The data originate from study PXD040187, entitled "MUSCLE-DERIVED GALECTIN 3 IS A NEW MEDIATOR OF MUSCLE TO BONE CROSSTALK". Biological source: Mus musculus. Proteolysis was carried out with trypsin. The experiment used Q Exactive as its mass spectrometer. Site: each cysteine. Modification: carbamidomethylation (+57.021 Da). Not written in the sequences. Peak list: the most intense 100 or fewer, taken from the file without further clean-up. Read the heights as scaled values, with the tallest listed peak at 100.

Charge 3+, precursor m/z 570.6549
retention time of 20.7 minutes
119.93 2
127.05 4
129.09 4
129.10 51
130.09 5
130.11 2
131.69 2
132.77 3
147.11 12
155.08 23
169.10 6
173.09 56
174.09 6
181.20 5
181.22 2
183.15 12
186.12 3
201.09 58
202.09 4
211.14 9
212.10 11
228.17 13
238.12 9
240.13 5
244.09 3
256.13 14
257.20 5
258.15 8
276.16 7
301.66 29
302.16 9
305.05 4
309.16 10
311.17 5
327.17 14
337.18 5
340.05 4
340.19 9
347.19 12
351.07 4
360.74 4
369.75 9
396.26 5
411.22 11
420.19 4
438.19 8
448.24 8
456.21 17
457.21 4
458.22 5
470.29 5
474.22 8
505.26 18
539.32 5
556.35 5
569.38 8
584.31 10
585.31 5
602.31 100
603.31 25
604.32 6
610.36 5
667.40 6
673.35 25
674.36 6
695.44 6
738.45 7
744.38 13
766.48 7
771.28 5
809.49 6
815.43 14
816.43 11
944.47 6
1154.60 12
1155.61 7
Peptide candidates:
- AEVKKPLEAAAPGTAEK (0.99)
Modified residues: none; Precursor error: +4.0 ppm; Matched intensity: 81%; From protein: Serpin H1 (Serpinh1, P19324); Protein positions: 18-34; Cleavage: one end was not made by the enzyme; Order taken from the database: A1-E2, V3-K5, P6-L7
Assignments: 129.10: y(1)-H2O | 130.09: y(1)-NH3 | 130.11: y(1)-H2O+i | 147.11: y(1) | 155.08: int PG | 169.10: int AP | 173.09: a(2) | 174.09: a(2)+i | 183.15: int PL-CO | 201.09: b(2) | 202.09: b(2)+i | 211.14: int PL | 228.17: int VK | 238.12: int PGT-H2O | 240.13: int AAP | 256.13: int PGT | 257.20: int KK | 258.15: y(2)-H2O | 276.16: y(2) | 301.66: y(6)²⁺ | 302.16: y(6)²⁺+i | 311.17: int AAAP | 327.17: int APGT | 337.18: y(7)²⁺ | 340.19: int PLE | 347.19: y(3) | 411.22: b(4)-NH3 | 448.24: y(4) | 456.21: int PGTAE | 457.21: int PGTAE+i | 505.26: y(5) | 539.32: b(5)-NH3 | 556.35: b(5) | 584.31: y(6)-H2O | 602.31: y(6) | 603.31: y(6)+i | 604.32: y(6)+2i | 673.35: y(7) | 674.36: y(7)+i | 744.38: y(8) | 766.48: b(7) | 815.43: y(9) | 816.43: y(9)+i | 944.47: y(10) | 1154.60: y(12) | 1155.61: y(12)+i